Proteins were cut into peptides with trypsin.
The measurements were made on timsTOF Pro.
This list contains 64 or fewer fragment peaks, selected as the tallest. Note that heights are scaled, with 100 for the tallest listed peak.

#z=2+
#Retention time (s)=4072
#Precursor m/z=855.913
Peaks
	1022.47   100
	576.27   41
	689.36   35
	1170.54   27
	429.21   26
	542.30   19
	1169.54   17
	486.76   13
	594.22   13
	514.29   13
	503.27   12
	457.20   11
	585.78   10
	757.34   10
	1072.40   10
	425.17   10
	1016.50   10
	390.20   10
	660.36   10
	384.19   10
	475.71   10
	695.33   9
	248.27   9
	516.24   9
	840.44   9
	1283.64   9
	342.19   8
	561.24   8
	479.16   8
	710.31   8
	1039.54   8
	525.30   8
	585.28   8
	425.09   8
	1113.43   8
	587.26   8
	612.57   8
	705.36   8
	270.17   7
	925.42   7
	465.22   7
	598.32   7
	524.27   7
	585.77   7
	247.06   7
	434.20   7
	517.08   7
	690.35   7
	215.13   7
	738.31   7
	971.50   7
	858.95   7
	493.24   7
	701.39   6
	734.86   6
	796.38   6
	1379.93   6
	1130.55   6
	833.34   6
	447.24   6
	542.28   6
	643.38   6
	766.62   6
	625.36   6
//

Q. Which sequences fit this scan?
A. {"LEWLFPETTANFDK": "99%"}

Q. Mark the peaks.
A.
429.21: b_3
434.20: int(TANF)
542.30: b_4
576.27: y_5-H2O
585.28: y_10++
585.78: y_10++ iso1
689.36: b_5
695.33: y_6
734.86: y_12++
796.38: y_7
925.42: y_8
1016.50: b_8
1022.47: y_9
1169.54: y_10